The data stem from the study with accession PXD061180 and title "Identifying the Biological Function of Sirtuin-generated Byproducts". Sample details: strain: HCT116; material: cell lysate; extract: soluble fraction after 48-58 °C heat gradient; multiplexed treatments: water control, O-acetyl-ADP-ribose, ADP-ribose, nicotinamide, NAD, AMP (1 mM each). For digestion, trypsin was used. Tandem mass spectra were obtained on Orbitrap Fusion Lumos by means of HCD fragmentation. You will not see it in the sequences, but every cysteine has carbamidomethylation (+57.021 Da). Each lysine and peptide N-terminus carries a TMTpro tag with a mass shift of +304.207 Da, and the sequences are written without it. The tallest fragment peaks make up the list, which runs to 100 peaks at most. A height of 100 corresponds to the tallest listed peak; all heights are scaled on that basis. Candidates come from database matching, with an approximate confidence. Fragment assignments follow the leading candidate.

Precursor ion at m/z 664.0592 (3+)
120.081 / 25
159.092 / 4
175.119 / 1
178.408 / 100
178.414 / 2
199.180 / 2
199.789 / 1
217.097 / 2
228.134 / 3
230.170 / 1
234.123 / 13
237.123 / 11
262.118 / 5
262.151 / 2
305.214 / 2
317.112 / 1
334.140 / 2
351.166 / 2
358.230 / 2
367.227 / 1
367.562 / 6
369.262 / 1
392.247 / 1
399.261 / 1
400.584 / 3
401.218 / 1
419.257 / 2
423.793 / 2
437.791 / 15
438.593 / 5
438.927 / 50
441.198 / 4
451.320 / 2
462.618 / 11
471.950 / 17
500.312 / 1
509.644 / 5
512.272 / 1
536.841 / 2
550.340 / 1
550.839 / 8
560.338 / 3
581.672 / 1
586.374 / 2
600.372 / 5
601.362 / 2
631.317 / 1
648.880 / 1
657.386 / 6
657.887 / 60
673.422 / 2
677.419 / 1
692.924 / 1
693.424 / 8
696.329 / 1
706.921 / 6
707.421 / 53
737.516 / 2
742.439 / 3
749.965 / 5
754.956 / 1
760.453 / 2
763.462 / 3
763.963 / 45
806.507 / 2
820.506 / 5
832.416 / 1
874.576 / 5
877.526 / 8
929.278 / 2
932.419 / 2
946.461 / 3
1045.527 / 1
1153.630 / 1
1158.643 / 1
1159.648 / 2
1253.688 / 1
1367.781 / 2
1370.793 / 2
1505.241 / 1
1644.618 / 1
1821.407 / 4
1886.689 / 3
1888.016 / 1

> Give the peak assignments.
Imm-F	120.08
int IN	228.13
int NF-CO	234.12
y2	237.12
int NF	262.12
tag ion	305.21
y3-NH3	334.14
y3	351.17
b1^2	369.26
b2^2	437.79
int PEVD	441.20
b4^2	550.84
b5^2	600.37
b6-H2O^2	648.88
b6^2	657.89
b7^2	707.42
b1	737.52
b8-H2O^2	754.96
b8^2	763.96
b9^2	820.51
b2	874.58
b10^2	877.53

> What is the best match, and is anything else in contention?
KHPEVDVLINFA
Confidence: very high

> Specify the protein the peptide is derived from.
ATP-citrate synthase (ACLY, P53396), residues 562 to 573.